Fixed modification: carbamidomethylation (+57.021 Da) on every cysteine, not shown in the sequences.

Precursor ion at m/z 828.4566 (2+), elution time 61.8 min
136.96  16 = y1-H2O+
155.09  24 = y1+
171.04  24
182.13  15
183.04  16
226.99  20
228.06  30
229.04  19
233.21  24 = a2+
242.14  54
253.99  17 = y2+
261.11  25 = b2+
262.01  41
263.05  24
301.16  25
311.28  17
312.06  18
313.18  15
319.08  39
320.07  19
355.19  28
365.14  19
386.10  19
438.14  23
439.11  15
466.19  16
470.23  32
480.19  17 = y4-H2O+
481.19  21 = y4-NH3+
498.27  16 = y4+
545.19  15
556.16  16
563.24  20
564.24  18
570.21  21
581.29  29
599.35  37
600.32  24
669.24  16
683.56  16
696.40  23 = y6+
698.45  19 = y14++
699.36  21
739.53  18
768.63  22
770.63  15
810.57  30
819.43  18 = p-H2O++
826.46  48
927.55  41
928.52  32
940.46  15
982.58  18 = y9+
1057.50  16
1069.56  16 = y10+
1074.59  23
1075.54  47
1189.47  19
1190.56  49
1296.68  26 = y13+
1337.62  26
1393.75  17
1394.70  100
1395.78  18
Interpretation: IFVGGLSANTVVEDVK[+8.0142] - 90%
Mods: a heavy SILAC label on K16 | Error: -2.1 ppm | Intensity explained: 18% | Backbone bonds with an ion: 8 of 15 | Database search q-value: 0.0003 | Protein: RNA-binding protein Musashi homolog 2 (MSI2, Q96DH6) | Protein positions: 112-127 | Precursor neutral mass: 1654.899 Da | Residues the ladder does not order: I1-F2, G4-L6, A8-T10, E13-D14

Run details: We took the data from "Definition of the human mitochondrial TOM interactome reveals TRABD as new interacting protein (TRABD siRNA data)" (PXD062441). The analysed material came from Homo sapiens. Conditions of this sample: strain: HEK293 Flp-In T-REx; material: whole cell lysate; medium: SILAC DMEM high glucose with 10% dialyzed FBS; time: 72 h after siRNA transfection; silac mix: TRABD siRNA versus non-targeting siRNA. Proteolytic enzyme: trypsin. MS2 spectra: HCD, acquired on Orbitrap Ascend. Fragment m/z values are accurate only to about 0.5.